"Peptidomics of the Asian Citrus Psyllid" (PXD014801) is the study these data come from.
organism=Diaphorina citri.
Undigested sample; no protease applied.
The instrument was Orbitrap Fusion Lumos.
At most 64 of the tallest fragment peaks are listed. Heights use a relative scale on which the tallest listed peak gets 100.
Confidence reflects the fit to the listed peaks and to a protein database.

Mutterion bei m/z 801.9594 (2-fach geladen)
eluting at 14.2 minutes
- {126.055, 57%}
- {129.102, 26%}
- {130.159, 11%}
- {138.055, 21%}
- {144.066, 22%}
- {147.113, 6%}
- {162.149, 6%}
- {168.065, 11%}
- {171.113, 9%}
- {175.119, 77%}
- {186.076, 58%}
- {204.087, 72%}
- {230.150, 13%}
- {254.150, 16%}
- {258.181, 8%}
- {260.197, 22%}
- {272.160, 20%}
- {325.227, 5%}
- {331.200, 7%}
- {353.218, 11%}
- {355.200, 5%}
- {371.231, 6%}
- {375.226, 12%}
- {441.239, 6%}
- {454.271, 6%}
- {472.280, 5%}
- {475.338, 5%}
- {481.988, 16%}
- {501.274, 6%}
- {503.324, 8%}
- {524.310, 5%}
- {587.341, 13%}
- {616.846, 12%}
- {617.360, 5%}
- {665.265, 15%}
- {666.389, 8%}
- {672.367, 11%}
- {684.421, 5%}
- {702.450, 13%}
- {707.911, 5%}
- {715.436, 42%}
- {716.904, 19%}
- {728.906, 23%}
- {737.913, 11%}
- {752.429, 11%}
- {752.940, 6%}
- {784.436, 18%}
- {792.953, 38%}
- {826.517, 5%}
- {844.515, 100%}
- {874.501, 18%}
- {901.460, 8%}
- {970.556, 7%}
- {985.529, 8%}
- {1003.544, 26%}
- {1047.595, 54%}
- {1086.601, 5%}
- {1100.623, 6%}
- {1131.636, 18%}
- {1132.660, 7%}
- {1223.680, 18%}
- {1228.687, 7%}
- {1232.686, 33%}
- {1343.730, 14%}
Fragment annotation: 147.113 [y1 +K]; 260.197 [y2 +L]; 375.226 [y3 +D]; 503.324 [y4 +K]; 702.450 [y6 +AK]; 874.501 [y8 +GD]; 1003.544 [y9 +E]; 1131.636 [y10 +K]; 1232.686 [y11 +T]; 616.846 [y11(2+)]; 666.389 [y12(2+) +V]; 716.904 [y13(2+) +T]; 752.429 [y14(2+) +A]; 171.113 [b2 +VA]; 272.160 [b3 +T]; 371.231 [b4 +V]; 472.280 [b5 +T]; 901.460 [b9]; 1228.687 [b12 +AKK]; 1343.730 [b13 +D]; 672.367 [b13(2+)]; 728.906 [b14(2+) +L]; 129.102 [y1-H2O]; 985.529 [y9-H2O]; 707.911 [y13-H2O(2+)]; 254.150 [b3-H2O]; 353.218 [b4-H2O]; 454.271 [b5-H2O]; 792.953 [parent-H2O(2+)]
Shortlist:
- VATVTKEGDAKKDLK - almost certain, 99%
PTMs: none; Formula: C69H123N19O24; Precursor error: +3.4 ppm; Matched intensity: 36%; Backbone bonds with an ion: 12 of 14; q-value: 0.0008; Organism: Diaphorina citri; Precursor neutral mass: 1601.904 Da; Order taken from the database: G8-D9, A10-K11